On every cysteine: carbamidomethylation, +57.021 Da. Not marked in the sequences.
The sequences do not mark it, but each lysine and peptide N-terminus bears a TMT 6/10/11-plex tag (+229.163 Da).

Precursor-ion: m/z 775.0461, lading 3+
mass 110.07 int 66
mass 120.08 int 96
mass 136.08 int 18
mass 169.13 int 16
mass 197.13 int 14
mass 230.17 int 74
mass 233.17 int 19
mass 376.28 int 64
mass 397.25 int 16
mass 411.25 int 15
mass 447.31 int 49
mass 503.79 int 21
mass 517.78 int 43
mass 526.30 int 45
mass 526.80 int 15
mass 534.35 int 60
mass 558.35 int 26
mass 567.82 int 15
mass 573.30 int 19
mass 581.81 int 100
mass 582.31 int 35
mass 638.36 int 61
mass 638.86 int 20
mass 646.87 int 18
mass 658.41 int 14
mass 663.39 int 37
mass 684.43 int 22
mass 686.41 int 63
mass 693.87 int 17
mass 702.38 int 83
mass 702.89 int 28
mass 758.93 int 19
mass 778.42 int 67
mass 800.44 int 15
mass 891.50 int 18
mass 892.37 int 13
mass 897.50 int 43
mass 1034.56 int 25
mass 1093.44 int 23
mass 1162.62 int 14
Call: unassigned
Precursor neutral mass: 2322.116 Da

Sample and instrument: Source species: Mus musculus. Sample conditions: strain: C57BL/6J; material: pancreatic islets. Low-resolution MS/MS; allow 0.5 m/z on fragment masses.